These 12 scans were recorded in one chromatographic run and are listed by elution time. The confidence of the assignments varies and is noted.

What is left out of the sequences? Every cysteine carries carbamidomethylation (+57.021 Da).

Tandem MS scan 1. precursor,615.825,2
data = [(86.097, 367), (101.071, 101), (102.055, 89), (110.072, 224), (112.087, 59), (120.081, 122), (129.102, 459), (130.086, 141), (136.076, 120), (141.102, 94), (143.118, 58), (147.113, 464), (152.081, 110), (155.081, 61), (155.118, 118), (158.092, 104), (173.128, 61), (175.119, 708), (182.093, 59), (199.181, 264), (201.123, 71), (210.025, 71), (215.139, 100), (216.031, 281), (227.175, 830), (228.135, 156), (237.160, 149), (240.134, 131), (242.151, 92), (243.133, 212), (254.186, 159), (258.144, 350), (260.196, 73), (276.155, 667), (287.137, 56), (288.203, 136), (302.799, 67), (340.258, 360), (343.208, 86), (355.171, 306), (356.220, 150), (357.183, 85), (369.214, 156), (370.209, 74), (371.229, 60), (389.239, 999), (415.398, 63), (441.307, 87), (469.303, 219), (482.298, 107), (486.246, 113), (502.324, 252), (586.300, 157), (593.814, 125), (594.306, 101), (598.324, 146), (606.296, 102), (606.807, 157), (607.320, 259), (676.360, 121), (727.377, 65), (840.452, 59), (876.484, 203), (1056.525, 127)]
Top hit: [Delta:H(2)C(2)]-RGDTVATLSER
P(correct): 0.65
Also possible: none in contention
Neutral mass: 1229.635 Da
Interpreted peaks: imm. L/I = 86.097, imm. E = 102.055, imm. R-NH3 = 112.087, y1-NH3 = 158.092, y1 = 175.119, y2-NH3 = 287.137, b3 = 355.171, prec-NH3^2 = 607.320, y6 = 676.360, b7 = 727.377, b8 = 840.452, y8 = 876.484, b10 = 1056.525

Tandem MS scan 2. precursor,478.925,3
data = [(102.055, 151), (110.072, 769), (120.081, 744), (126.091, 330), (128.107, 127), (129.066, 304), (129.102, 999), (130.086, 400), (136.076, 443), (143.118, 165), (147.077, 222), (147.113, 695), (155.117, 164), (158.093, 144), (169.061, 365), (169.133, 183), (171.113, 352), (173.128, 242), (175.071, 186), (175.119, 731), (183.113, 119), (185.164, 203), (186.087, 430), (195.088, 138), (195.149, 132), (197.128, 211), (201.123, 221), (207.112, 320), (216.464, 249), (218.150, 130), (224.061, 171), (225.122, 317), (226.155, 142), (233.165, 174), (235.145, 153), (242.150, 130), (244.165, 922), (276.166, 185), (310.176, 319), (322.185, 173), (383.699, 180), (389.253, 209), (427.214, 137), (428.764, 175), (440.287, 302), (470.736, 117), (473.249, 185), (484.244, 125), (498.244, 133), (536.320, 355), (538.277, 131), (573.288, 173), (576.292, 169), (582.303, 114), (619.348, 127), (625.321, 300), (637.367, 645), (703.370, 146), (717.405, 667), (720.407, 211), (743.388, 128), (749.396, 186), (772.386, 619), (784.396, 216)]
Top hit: [Acetyl]-KISSDLDGHPVPK
P(correct): 0.90
Also possible: none in contention
Theoretical neutral mass: 1433.7514 Da
Share of listed intensity explained: 31%
Neutral mass: 1433.753 Da
Interpreted peaks: imm. H = 110.072, y1-H2O = 129.102, y1-NH3 = 130.086, a1 = 143.118, y1 = 147.113, b1 = 171.113, y2-H2O = 226.155, y2 = 244.165, y4 = 440.287, prec-NH3^3 = 473.249, b9^2 = 498.244, b5 = 573.288, y11^2 = 576.292, y7 = 749.396

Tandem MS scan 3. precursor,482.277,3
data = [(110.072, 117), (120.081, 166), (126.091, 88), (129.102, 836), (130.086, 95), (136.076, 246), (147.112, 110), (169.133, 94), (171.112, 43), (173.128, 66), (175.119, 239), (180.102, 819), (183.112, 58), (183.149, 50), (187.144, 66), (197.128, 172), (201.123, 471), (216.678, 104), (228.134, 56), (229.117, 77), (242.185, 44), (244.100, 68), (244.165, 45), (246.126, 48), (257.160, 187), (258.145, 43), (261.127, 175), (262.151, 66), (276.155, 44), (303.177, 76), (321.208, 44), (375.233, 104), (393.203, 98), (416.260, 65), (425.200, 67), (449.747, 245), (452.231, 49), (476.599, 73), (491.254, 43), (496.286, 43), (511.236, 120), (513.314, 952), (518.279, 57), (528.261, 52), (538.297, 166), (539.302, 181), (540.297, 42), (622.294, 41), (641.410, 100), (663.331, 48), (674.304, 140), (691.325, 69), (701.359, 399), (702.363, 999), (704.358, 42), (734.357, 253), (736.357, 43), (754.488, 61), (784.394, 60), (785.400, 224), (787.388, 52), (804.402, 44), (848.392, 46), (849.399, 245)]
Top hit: [Acetyl]-KEDLYLKPIQR
P(correct): 0.70
Also possible: none in contention
Neutral mass: 1443.809 Da
Interpreted peaks: imm. Y = 136.076, b1 = 171.112, y1 = 175.119, y4^2 = 257.160, y2 = 303.177, y5^2 = 321.208, y3 = 416.260, prec-NH3^3 = 476.599, y4-NH3 = 496.286, b4-NH3 = 511.236, y4 = 513.314, b4 = 528.261, y5 = 641.410, a5 = 663.331, b5-NH3 = 674.304, b5 = 691.325, y6 = 754.488, b6-NH3 = 787.388

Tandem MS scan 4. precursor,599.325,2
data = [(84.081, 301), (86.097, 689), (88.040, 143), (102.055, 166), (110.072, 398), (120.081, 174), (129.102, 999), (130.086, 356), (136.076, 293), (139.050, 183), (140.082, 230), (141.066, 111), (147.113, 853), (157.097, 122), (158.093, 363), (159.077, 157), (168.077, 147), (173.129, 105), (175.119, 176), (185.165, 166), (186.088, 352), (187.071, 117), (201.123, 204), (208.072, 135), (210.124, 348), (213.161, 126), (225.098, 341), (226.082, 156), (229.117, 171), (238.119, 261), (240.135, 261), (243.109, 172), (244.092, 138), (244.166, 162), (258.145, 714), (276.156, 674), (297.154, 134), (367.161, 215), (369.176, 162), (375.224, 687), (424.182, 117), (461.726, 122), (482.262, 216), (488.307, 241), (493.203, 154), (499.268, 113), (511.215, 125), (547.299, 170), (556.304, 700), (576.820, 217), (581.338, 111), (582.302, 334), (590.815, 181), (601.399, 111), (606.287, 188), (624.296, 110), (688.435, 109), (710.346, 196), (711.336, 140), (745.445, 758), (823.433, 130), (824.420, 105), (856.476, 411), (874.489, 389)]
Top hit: NAGVE[Dehydrated]GSLIVEK
P(correct): 0.70
Also possible: none in contention
Neutral mass: 1196.635 Da
Interpreted peaks: imm. K-NH3 = 84.081, imm. L/I = 86.097, imm. E = 102.055, y1-H2O = 129.102, y1-NH3 = 130.086, y1 = 147.113, internal GV = 157.097, a2 = 158.093, b2-H2O = 168.077, internal SL-CO = 173.129, internal IV-CO = 185.165, b2 = 186.088, internal SL = 201.123, internal IV = 213.161, b3-H2O = 225.098, b3-NH3 = 226.082, internal VE = 229.117, b3 = 243.109, y2-H2O = 258.145, y2 = 276.156, internal E[Dehydrated]GSL = 369.176, y3 = 375.224, y4 = 488.307, b6-NH3 = 493.203, prec-NH3^2 = 590.815, y5 = 601.399, b8 = 710.346, y7 = 745.445, b9 = 823.433, y8 = 856.476

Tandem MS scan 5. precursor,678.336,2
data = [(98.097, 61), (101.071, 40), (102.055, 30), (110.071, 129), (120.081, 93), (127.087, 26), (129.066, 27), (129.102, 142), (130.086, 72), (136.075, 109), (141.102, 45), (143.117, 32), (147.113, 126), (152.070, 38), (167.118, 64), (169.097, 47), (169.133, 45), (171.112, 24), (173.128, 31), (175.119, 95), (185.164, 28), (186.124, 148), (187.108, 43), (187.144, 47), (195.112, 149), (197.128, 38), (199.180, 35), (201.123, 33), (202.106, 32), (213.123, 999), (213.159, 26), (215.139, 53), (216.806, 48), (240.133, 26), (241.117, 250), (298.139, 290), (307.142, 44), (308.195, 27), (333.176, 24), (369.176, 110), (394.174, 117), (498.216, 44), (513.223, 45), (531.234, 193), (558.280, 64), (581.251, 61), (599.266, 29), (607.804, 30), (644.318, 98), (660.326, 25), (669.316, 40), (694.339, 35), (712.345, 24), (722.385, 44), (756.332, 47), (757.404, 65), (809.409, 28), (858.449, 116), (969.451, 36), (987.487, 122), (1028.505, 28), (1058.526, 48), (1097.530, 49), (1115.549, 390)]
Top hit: [Delta:H(2)C(2)]-DVGAETLLHSCK
P(correct): 0.85
Also possible: none in contention
Theoretical neutral mass: 1354.6551 Da
Share of listed intensity explained: 71%
Neutral mass: 1354.657 Da
Interpreted peaks: internal GA-CO = 101.071, imm. E = 102.055, imm. H = 110.071, internal GA = 129.066, y1-H2O = 129.102, y1-NH3 = 130.086, y1 = 147.113, internal TL-CO = 187.144, internal TL-H2O = 197.128, a2 = 213.123, internal TL = 215.139, b2 = 241.117, b3 = 298.139, y2 = 307.142, b4 = 369.176, y3 = 394.174, b5 = 498.216, y4-H2O = 513.223, y4 = 531.234, y10^2 = 558.280, b6-H2O = 581.251, b6 = 599.266, y5 = 644.318, b7-H2O = 694.339, b7 = 712.345, y6 = 757.404, y7 = 858.449, y8 = 987.487, y9 = 1058.526, y10-H2O = 1097.530, y10 = 1115.549

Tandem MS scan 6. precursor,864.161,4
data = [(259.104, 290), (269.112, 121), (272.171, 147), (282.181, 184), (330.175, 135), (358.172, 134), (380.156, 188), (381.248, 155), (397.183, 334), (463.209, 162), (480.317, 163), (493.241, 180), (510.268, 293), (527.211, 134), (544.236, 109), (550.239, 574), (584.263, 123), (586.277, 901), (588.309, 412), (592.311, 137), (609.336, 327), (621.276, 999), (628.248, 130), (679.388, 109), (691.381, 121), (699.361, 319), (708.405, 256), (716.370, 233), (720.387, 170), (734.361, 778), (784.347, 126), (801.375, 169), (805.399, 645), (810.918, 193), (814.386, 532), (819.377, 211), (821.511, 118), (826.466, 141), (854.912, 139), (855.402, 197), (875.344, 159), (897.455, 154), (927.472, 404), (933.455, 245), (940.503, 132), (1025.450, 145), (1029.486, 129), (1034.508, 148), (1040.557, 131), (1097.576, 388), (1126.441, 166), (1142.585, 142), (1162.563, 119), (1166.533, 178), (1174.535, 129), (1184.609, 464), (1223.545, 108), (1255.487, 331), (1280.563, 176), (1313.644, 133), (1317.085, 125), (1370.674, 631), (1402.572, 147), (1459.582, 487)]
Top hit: NNPAIVVIGNNGQINYDHQN[Deamidated]DGATQALASCQR
P(correct): 0.35
Also possible: NNPAIVVIGNNGQIN[Deamidated]YDHQNDGATQALASCQR (0.25); NNPAIVVIGNN[Deamidated]GQINYDHQNDGATQALASCQR (0.20); NNPAIVVIGNNGQINYDHQ[Deamidated]NDGATQALASCQR (0.05)
Neutral mass: 3452.615 Da
Interpreted peaks (first sequence): internal PAI = 282.181, internal GATQ = 358.172, b4-NH3 = 380.156, internal PAIV = 381.248, b4 = 397.183, y3 = 463.209, internal PAIVV = 480.317, b5-NH3 = 493.241, b5 = 510.268, y4 = 550.239, b6-NH3 = 592.311, b6 = 609.336, y5 = 621.276, b7-NH3 = 691.381, b7 = 708.405, y6 = 734.361, y7 = 805.399, y8 = 933.455, y9 = 1034.508, y11 = 1162.563, b22-NH3^2 = 1166.533, y24^2 = 1317.085

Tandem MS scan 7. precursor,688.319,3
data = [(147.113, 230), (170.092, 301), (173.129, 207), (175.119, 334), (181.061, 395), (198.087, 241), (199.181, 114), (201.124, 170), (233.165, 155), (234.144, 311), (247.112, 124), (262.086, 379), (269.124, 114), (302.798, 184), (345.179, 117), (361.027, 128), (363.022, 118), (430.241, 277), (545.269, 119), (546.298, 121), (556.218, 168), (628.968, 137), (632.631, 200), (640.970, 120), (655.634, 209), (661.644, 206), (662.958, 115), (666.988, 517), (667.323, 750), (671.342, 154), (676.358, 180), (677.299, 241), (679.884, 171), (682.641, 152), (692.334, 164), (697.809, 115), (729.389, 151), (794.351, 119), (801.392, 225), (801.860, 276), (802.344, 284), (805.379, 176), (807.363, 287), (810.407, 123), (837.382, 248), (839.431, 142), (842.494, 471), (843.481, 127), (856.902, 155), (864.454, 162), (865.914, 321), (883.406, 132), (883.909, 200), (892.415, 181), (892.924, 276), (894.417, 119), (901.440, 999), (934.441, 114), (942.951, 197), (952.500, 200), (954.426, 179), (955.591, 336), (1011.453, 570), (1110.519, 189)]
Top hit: NM[Oxidation]AEQIIQEIYSQVQSK with a calcium ion in place of two protons (+37.947 Da); the site is not settled
P(correct): 0.90
Also possible: none in contention
Neutral mass: 2061.935 Da
Interpreted peaks: y1 = 147.113, b2-CH4SO = 198.087, y2 = 234.144, b2 = 262.086, b3-CH4SO = 269.124, y3-NH3 = 345.179, prec-CH4SO^3 = 666.988, prec-CH4SO^3 iso1 = 667.323, y6 = 676.358, prec-NH3^3 = 682.641, y13^2 = 801.392, y7 = 839.431, y14-H2O^2 = 856.902, y14^2 = 865.914, y15-H2O^2 = 892.415, y15-NH3^2 = 892.924, y15^2 = 901.440, y8 = 952.500

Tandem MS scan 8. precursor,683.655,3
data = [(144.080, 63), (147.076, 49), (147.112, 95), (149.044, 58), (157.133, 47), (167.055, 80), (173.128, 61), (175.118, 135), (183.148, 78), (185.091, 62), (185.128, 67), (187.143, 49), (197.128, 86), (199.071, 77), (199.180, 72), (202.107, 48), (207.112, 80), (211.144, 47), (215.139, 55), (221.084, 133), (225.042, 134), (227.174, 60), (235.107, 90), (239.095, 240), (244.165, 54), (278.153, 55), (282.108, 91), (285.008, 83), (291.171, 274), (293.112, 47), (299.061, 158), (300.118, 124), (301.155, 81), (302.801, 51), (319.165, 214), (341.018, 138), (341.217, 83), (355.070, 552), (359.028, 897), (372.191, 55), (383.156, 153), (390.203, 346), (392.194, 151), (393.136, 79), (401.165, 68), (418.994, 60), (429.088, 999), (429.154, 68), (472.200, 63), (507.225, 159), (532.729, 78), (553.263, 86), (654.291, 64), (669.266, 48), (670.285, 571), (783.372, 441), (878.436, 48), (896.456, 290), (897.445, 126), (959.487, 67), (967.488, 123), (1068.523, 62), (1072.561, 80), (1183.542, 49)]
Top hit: [Acetyl]-LYAYEPSDTALLYDNMK
P(correct): 0.85
Also possible: none in contention
Theoretical neutral mass: 2047.9449 Da
Share of listed intensity explained: 38%
Neutral mass: 2047.943 Da
Interpreted peaks: y1 = 147.112, y2 = 278.153, internal PSD-H2O = 282.108, a2 = 291.171, internal PSD = 300.118, b2-H2O = 301.155, b2 = 319.165, b3-H2O = 372.191, b3 = 390.203, y3 = 392.194, internal YDN = 393.136, internal PSDT = 401.165, internal PSDTA = 472.200, y4 = 507.225, b4 = 553.263, y5 = 670.285, y6 = 783.372, y7-H2O = 878.436, y7 = 896.456, y8 = 967.488, y9 = 1068.523

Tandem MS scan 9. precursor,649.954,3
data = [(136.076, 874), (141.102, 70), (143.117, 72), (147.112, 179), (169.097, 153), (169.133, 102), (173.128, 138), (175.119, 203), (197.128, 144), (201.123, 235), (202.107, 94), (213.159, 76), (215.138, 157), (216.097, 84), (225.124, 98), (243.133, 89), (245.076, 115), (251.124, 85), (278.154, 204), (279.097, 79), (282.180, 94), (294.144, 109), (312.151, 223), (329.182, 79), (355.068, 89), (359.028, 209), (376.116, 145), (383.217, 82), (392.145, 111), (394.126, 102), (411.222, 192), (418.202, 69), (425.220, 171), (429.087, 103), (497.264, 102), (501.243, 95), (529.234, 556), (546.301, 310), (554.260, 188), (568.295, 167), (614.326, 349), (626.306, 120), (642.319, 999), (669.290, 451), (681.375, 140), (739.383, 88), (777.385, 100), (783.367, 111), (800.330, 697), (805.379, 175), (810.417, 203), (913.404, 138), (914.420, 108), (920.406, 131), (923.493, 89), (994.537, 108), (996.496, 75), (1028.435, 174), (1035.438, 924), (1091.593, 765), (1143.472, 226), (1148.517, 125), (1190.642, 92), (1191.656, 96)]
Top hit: [Acetyl]-DRSQLYDDLMDEFMK
P(correct): 0.70
Also possible: none in contention
Neutral mass: 1946.840 Da
Interpreted peaks: imm. Y = 136.076, y1 = 147.112, internal SQ = 216.097, internal DE = 245.076, y2 = 278.154, internal YD = 279.097, internal SQL = 329.182, internal MDE = 376.116, internal DEF = 392.145, internal YDD = 394.126, y3 = 425.220, a4 = 501.243, b4 = 529.234, y4 = 554.260, a5 = 614.326, b5 = 642.319, y5 = 669.290, a6 = 777.385, y6 = 800.330, b6 = 805.379, y7 = 913.404, b7 = 920.406, y8 = 1028.435, b8 = 1035.438, y9 = 1143.472, b9 = 1148.517

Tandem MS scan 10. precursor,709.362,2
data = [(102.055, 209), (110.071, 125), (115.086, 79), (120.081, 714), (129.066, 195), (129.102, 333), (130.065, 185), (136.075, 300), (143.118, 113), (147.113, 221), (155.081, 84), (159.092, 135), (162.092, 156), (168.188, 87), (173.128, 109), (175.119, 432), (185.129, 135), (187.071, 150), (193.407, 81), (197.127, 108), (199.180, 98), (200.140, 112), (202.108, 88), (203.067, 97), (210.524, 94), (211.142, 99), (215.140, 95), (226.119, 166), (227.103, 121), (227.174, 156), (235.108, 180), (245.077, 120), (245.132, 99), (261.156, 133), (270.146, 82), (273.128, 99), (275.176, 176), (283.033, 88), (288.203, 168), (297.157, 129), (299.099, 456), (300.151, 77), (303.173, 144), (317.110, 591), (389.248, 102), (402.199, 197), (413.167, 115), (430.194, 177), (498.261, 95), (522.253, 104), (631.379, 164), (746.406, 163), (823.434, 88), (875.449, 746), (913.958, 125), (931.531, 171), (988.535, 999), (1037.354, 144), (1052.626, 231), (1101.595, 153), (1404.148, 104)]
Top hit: N[Deamidated]SNILEDLETLR
P(correct): 0.95
Also possible: none in contention
Theoretical neutral mass: 1416.7096 Da
Share of listed intensity explained: 40%
Neutral mass: 1416.709 Da
Interpreted peaks: imm. E = 102.055, y1 = 175.119, b2 = 203.067, y2 = 288.203, b3-H2O = 299.099, b3 = 317.110, y3 = 389.248, a4 = 402.199, b4-NH3 = 413.167, b4 = 430.194, y5 = 631.379, y6 = 746.406, y7 = 875.449, y8 = 988.535

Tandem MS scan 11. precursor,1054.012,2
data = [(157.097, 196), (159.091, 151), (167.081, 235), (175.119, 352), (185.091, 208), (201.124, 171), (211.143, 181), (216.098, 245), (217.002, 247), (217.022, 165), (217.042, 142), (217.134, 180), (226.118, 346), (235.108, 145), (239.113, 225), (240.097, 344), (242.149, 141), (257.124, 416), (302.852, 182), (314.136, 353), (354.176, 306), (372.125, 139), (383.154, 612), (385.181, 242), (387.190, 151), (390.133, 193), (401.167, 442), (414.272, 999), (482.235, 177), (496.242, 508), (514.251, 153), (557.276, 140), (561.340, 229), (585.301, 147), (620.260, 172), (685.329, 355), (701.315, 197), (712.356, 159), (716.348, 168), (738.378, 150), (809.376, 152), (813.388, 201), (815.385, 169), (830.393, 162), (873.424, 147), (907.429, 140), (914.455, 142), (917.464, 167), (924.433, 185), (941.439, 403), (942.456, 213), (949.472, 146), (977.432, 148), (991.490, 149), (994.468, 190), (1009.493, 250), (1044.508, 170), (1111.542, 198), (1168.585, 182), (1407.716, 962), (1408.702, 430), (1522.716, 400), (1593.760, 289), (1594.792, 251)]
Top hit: [Acetyl]-AAESLADPTEYENLFPGLK
P(correct): 0.40
Also possible: none in contention
Neutral mass: 2106.009 Da
Interpreted peaks: a2 = 157.097, b2-H2O = 167.081, b2 = 185.091, b3 = 314.136, b4-H2O = 383.154, internal SLAD = 387.190, b4 = 401.167, y4 = 414.272, b5-H2O = 496.242, b5 = 514.251, y5 = 561.340, internal PTEYE = 620.260, y12 = 1407.716, y14 = 1593.760

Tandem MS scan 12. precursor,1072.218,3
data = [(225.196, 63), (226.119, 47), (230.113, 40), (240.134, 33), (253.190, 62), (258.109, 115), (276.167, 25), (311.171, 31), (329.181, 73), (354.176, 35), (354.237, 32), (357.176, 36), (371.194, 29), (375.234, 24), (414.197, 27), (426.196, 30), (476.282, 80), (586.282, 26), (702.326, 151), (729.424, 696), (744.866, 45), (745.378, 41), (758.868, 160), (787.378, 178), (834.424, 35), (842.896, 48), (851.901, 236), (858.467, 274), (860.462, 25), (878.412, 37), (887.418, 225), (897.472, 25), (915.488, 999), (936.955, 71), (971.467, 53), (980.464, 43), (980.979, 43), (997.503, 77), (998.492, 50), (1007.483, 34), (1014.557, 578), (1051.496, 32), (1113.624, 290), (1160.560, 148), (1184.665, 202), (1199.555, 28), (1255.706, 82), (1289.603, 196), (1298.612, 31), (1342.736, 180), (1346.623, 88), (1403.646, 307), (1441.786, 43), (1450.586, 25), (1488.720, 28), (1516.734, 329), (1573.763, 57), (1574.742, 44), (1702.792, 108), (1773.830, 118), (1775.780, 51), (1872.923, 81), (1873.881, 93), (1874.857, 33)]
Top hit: [Delta:H(2)C(2)]-ILTVEDHYYEGGIGEAVSAAVVGEPGVTVTR
P(correct): 0.45
Also possible: none in contention
Neutral mass: 3213.632 Da
Interpreted peaks: a2 = 225.196, internal SAA = 230.113, b2 = 253.190, internal GEA = 258.109, y2 = 276.167, internal AVSA = 329.181, b3 = 354.237, internal EGGI = 357.176, internal IGEA = 371.194, y3 = 375.234, y4 = 476.282, b12^2 = 702.326, y7 = 729.424, b13^2 = 758.868, b14^2 = 787.378, b15-H2O^2 = 842.896, b15^2 = 851.901, y8 = 858.467, b16-H2O^2 = 878.412, b16^2 = 887.418, y9-H2O = 897.472, y9 = 915.488, b17^2 = 936.955, b18-H2O^2 = 971.467, b18^2 = 980.464, b8 = 997.503, y10 = 1014.557, y11 = 1113.624, b9 = 1160.560, y12 = 1184.665, y13 = 1255.706, b10 = 1289.603, y14 = 1342.736, b11 = 1346.623, b12 = 1403.646, y15 = 1441.786, b13 = 1516.734, b14 = 1573.763, b15 = 1702.792, b16 = 1773.830

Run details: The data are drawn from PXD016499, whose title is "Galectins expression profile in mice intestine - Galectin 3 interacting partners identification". The sample is from Mus musculus. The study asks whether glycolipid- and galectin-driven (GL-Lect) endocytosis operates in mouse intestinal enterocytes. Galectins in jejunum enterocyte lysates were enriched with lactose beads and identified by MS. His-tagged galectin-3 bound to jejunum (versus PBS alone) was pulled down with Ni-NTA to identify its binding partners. Conditions of this sample: strain: C57BL/6; material: jejunum enterocytes. Proteins were subjected to digestion with trypsin. Fragmentation | HCD.